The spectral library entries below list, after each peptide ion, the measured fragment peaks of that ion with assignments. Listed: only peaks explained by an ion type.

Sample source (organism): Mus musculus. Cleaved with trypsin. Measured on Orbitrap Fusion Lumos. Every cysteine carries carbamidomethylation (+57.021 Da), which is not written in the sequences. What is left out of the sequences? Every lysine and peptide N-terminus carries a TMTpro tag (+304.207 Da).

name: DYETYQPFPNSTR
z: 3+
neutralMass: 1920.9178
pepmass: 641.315
mz: [136.08,818.42,712.35,574.30,795.39,813.40,420.24,583.31,101.07,175.12,305.21,102.06,120.08,217.13,684.36,557.27,721.37,930.46,929.46,212.10,555.31,785.41,299.14,287.65,292.13,245.13,158.09,976.46,477.24,363.20,948.47]
y: [1000,693,358,263,245,244,225,205,140,129,106,94,93,91,91,90,66,65,62,61,61,57,50,48,45,43,36,35,33,32,31]
ion: ["immonium Y","y7","b3","y5","b4-H2O","b4","b1","b2","immonium Q","y1","intact tag","immonium E","immonium F","int PF-CO","a3","y5-NH3","y6","y8-NH3 isotope","y8-NH3","int PN","a2","a4","int PNS","y5 2+","int YQ","int PF","y1-NH3","b5","y4","y3","a5"]
Posterior probability: 0.99

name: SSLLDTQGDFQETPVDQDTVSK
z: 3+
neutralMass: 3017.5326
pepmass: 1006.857
mz: [538.35,820.48,705.45,592.36,451.32,120.08,637.43,1221.64,1292.71,738.48,312.16,305.22,853.51,461.26,276.14,921.53,479.29,1049.61,964.53,258.11,564.37,440.22,392.25,230.12]
y: [1000,759,625,569,456,381,316,293,272,238,217,202,198,169,147,145,136,134,122,107,106,99,98,90]
ion: ["y2","b5","b4","b3","y1","immonium F","y3","b9","y9","y4","int PVD","intact tag","y5","b2-H2O","int FQ","b6","b2","b7","y6-NH3","int QE","a3","int PVDQ","b1","int TQ"]
Posterior probability: 0.99